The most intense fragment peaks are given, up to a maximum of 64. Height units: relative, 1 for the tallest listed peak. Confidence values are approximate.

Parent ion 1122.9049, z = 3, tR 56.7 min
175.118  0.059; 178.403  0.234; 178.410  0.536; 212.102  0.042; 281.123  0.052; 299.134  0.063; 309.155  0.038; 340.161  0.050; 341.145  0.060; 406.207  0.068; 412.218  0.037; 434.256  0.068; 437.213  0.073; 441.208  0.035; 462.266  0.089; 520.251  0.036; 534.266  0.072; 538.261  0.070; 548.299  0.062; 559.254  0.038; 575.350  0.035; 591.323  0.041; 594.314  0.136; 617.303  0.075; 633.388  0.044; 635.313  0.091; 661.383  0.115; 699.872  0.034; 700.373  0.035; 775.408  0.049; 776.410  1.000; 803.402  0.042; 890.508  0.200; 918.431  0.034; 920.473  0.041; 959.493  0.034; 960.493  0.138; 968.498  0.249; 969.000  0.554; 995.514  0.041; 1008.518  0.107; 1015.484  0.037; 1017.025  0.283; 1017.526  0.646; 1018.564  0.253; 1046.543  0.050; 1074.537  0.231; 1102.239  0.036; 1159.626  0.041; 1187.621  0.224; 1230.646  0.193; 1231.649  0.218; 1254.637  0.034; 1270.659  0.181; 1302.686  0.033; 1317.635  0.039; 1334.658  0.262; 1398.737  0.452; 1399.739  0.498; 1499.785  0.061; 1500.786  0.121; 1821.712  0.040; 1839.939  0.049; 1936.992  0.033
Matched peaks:
- 175.118: y1
- 212.102: internal PN
- 281.123: internal PSN-18
- 299.134: internal PSN
- 309.155: internal PPN
- 340.161: internal PNQ
- 341.145: internal PDQ
- 406.207: internal PPPN
- 412.218: internal PSNL
- 434.256: b1
- 437.213: internal PPNQ
- 441.208: internal PNQT
- 462.266: y4
- 534.266: internal PPPNQ
- 538.261: internal PPNQT
- 548.299: b2
- 559.254: internal PSNLM[+15.9949]
- 575.350: y5
- 633.388: a3
- 635.313: internal PPPNQT
- 661.383: b3
- 699.872: y13^2+
- 700.373: y13^2+ iso1
- 776.410: b4
- 890.508: y8
- 959.493: y18-18^2+
- 960.493: b6
- 968.498: y18^2+
- 969.000: y18^2+ iso1
- 1008.518: y19-17^2+
- 1017.025: y19^2+
- 1017.526: y19^2+ iso1
- 1018.564: y9
- 1046.543: a7
- 1074.537: b7
- 1159.626: a8
- 1187.621: b8
- 1230.646: y11
- 1231.649: y11 iso1
- 1270.659: b9-64
- 1317.635: b9-17
- 1334.658: b9
- 1398.737: y13
- 1399.739: y13 iso1
- 1499.785: y14
Best candidate: [+304.2071]-ENLDPSNLM[+15.9949]PPPNQTPAPDQPFALSTVR, very strong
Theoretical neutral mass: 3365.6886 Da
Share of listed intensity explained: 81%
Cleavages seen: 17 of 27
Observed mass: 3365.693 Da
Order not fixed by the main ion series: P5-S6, P11-Q14, P16-A17, P18-D19, P21-A23, S25-V27

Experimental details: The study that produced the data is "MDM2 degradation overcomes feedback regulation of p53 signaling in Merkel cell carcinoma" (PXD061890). The analysed material came from Homo sapiens. The proteins had been digested by trypsin. Fragmentation was carried out by HCD, with Orbitrap Fusion Lumos as the instrument.